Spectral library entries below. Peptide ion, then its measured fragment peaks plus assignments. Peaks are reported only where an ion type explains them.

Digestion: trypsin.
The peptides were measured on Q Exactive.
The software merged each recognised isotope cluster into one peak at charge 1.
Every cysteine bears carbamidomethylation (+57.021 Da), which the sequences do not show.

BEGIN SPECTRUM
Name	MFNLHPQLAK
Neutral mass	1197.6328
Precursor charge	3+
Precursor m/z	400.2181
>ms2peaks
101.070=4% (imm. Q) | 104.053=100% (imm. M) | 110.071=100% (imm. H) | 120.080=92% (imm. F) | 129.102=51% (y(1)-18) | 130.085=44% (y(1)-17) | 147.112=52% (y(1)) | 200.138=49% (y(2)-18) |
218.150=12% (y(2)) | 223.154=7% (LH-28 internal) | 226.118=50% (PQ internal) | 228.133=11% (NL internal) | 234.121=8% (FN-28 internal) | 251.120=49% (a(2)) | 251.149=16% (LH internal) | 262.118=32% (FN internal) |
278.674=9% (y(5)^2) | 331.232=16% (y(3)) | 339.200=25% (PQL internal) | 365.193=9% (NLH internal) | 410.237=14% (PQLA internal) | 441.280=4% (y(4)-18) | 442.267=4% (y(4)-17) | 459.290=5% (y(4)) |
512.257=9% (FNLH internal) | 534.301=5% (y(9)^2) | 556.342=85% (y(5)) | 693.403=8% (y(6))
END SPECTRUM
Chance of being right: 99%

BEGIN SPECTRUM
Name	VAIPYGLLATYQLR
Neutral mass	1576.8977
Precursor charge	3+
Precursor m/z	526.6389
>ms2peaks
101.071=11% (imm. Q) | 136.075=72% (imm. Y) | 143.117=36% (a(2)) | 145.096=5% (AT-28 internal) | 157.132=16% (AI-28 internal) | 158.092=11% (y(1)-17) | 171.112=55% (b(2)) | 173.092=9% (AT internal) |
175.118=35% (y(1)) | 185.128=5% (AI internal) | 199.179=6% (LL-28 internal) | 211.142=6% (IP internal) | 221.091=7% (YG internal) | 227.175=5% (LL internal) | 233.127=64% (PY-28 internal) | 242.149=6% (QL internal) |
261.122=25% (PY internal) | 271.175=6% (y(2)-17) | 284.195=9% (b(3)) | 288.201=16% (y(2)) | 292.127=10% (YQ internal) | 318.143=75% (PYG internal) | 334.173=5% (YGL internal) | 399.233=5% (y(3)-17) |
416.259=27% (y(3)) | 431.226=37% (IPYG internal) | 516.313=8% (a(5)) | 544.309=12% (b(5)) | 573.333=7% (a(6)) | 579.320=54% (y(4)) | 601.329=42% (b(6)) | 615.344=6% (PYGLLA internal) |
680.367=77% (y(5)) | 686.420=5% (a(7)) | 714.407=17% (b(7)) | 733.392=19% (y(6)-18) | 751.404=100% (y(6)) | 846.472=15% (y(7)-18) | 864.486=38% (y(7)) | 1034.588=22% (y(9)) |
1179.641=5% (y(10)-18) | 1197.644=4% (y(10))
END SPECTRUM
Chance of being right: 99%

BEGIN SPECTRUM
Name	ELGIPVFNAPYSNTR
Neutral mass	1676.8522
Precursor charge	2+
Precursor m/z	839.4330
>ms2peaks
120.081=7% (imm. F) | 136.075=6% (imm. Y) | 143.118=27% (LG-28 internal) | 169.133=36% (PV-28 internal) | 171.112=3% (LG internal) | 175.119=5% (y(1)) | 186.087=2% (NA internal) | 197.128=35% (PV internal) |
215.138=22% (a(2)) | 225.123=65% (b(2)-18) | 243.133=15% (b(2)) | 261.121=2% (PY internal) | 262.118=4% (FN internal) | 282.144=14% (b(3)-18) | 300.154=57% (b(3)) | 333.155=2% (FNA internal) |
344.196=6% (PVF internal) | 367.233=17% (GIPV internal) | 373.179=1% (y(3)-17) | 385.243=14% (a(4)) | 390.205=1% (y(3)) | 395.228=2% (b(4)-18) | 413.236=3% (b(4)) | 458.235=5% (PVFN internal) |
477.240=3% (y(4)) | 529.274=5% (PVFNA internal) | 624.801=2% (y(11)-17^2) | 720.326=2% (y(6)-17) | 737.355=45% (y(6)) | 808.392=15% (y(7)) | 922.438=20% (y(8)) | 1069.503=31% (y(9)) |
1265.624=100% (y(11))
END SPECTRUM
Chance of being right: 99%

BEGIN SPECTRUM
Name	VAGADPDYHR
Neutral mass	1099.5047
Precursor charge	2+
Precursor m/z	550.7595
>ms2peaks
101.071=5% (AG-28 internal) | 110.071=8% (imm. H) | 129.065=11% (AG internal) | 136.075=2% (imm. Y) | 143.117=34% (a(2)) | 158.092=2% (y(1)-17) | 159.076=1% (AD-28 internal) | 171.112=26% (b(2)) |
175.118=17% (y(1)) | 185.091=2% (DP-28 internal) | 187.070=2% (AD internal) | 200.102=5% (AGA internal) | 200.139=1% (a(3)) | 213.086=3% (DP internal) | 228.133=15% (b(3)) | 244.092=6% (GAD internal) |
271.175=4% (a(4)) | 295.150=1% (y(2)-17) | 299.169=2% (b(4)) | 301.129=2% (YH internal) | 312.176=4% (y(2)) | 315.128=8% (AGAD internal) | 414.198=2% (b(5)) | 458.212=1% (y(3)-17) |
475.238=27% (y(3)) | 590.265=4% (y(4)) | 669.308=1% (y(5)-18) | 670.290=4% (y(5)-17) | 687.317=100% (y(5)) | 802.343=11% (y(6)) | 873.377=2% (y(7)) | 930.400=20% (y(8)) |
1001.438=10% (y(9))
END SPECTRUM
Chance of being right: 99%